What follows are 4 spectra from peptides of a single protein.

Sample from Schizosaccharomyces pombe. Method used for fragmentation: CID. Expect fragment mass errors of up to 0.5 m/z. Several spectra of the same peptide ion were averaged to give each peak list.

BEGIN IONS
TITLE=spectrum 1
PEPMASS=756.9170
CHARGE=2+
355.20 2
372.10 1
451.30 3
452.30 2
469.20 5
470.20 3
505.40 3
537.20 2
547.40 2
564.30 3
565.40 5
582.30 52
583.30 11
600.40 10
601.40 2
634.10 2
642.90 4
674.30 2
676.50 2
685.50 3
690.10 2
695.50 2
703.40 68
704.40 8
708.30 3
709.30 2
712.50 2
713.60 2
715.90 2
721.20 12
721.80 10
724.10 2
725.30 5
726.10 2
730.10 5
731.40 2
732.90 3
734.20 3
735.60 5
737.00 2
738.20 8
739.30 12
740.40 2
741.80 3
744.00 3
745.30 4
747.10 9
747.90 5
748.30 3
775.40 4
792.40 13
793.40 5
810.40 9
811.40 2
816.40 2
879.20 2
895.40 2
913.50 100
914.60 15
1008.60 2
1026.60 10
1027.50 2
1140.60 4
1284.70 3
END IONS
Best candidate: EVGSNLPIPTGSLTK, 99%
Assignments: 913.50 y9, 703.40 y7, 582.30 b6-H2O, 914.60 y9 isotope, 792.40 b8-H2O, 1026.60 y10, 600.40 b6, 810.40 b8, 704.40 y7 isotope, 469.20 b5-H2O, 642.90 y13 2+, 1140.60 y11, 685.50 y7-H2O, 1284.70 y13, 816.40 y8, 811.40 b8 isotope, 601.40 b6 isotope, 1027.50 y10 isotope

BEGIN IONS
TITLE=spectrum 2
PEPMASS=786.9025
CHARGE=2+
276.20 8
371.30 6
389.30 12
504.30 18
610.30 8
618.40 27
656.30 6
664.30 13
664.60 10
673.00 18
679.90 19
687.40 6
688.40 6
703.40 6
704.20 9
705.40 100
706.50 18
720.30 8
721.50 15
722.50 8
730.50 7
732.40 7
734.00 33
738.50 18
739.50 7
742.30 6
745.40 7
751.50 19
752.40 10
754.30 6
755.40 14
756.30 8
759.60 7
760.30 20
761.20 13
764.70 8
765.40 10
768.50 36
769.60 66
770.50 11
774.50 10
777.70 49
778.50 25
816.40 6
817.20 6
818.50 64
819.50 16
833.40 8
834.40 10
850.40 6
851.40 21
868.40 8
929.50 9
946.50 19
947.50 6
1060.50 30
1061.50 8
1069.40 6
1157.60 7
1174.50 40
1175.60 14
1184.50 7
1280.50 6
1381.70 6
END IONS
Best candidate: IDGLNNQLSNDLTR, 99%
Assignments: 705.40 y6, 818.50 y7, 777.70 prec-H2O 2+, 1174.50 y10, 1060.50 y9, 618.40 y5, 851.40 b8-NH3, 946.50 y8, 673.00 y12 2+, 706.50 y6 isotope, 504.30 y4, 819.50 y7 isotope, 721.50 y13-H2O 2+, 1175.60 y10 isotope, 755.40 b7, 389.30 y3, 929.50 y8-NH3, 1061.50 y9 isotope, 868.40 b8, 276.20 y2, 756.30 b7 isotope, 610.30 b6-NH3, 1157.60 y10-NH3, 1184.50 b11, 730.50 y13 2+, 687.40 y6-H2O, 850.40 b8-H2O, 1381.70 b13-NH3, 947.50 y8 isotope, 1280.50 b12-NH3

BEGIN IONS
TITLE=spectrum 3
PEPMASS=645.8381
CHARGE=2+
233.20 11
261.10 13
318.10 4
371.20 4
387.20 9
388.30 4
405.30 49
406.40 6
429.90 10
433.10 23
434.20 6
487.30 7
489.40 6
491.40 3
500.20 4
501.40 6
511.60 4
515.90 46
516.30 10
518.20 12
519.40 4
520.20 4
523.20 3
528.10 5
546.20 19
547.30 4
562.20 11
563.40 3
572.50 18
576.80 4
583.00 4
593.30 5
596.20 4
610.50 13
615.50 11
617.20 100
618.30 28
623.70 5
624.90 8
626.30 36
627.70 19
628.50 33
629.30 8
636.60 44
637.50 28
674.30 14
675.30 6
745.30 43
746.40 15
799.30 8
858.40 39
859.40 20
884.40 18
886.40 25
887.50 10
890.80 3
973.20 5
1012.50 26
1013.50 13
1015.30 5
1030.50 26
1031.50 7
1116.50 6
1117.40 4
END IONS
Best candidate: FLGDIKPDTER, 99%
Assignments: 617.20 y5, 405.30 y3, 515.90 y9 2+, 636.60 prec-H2O 2+, 745.30 y6, 858.40 y7, 618.30 y5 isotope, 1030.50 y9, 1012.50 y9-H2O, 886.40 b8, 433.10 b4, 859.40 y7 isotope, 546.20 b5, 572.50 y10 2+, 746.40 y6 isotope, 674.30 b6, 1013.50 y9-H2O isotope, 261.10 b2, 518.20 a5, 233.20 a2, 887.50 b8 isotope, 429.90 y7 2+, 387.20 y3-H2O, 1031.50 y9 isotope, 487.30 y8 2+, 406.40 y3 isotope, 1116.50 b10, 675.30 b6 isotope, 434.20 b4 isotope, 520.20 y4, 547.30 b5 isotope, 1117.40 b10 isotope, 318.10 b3

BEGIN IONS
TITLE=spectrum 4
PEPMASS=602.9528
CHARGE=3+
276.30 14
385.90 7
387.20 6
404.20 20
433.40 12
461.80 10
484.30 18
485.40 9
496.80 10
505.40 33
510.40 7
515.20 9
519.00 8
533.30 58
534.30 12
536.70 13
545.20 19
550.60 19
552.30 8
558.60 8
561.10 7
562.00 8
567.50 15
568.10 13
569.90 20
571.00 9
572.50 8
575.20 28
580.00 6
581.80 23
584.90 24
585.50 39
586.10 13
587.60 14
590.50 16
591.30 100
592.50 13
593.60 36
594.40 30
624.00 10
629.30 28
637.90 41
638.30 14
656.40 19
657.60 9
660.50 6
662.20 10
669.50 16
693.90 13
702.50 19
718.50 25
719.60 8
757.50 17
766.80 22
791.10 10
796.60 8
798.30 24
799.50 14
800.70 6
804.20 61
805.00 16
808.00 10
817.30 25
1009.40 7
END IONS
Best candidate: AHYLLAESGM[Oxidation]NAEQTR, 99%
Assignments: 533.30 y4, 637.90 b12 2+, 505.40 y9 2+, 718.50 y6 or y13 2+, 798.30 b7, 569.90 y10 2+, 404.20 y3, 545.20 b10 2+, 702.50 b13 2+, 757.50 b14-H2O 2+, 669.50 b6, 276.30 y2, 433.40 y7 2+, 534.30 y4 isotope, 461.80 y8 2+, 662.20 y12 2+, 1009.40 y9, 387.20 y3-NH3

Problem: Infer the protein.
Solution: Nucleoporin npp106 (npp106, O14310).

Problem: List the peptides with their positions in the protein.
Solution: AHYLLAESGMNAEQTR (75-90), EVGSNLPIPTGSLTK (208-222), IDGLNNQLSNDLTR (223-236), FLGDIKPDTER (662-672).

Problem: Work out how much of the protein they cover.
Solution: Sequence coverage: 56/933 residues, 6%.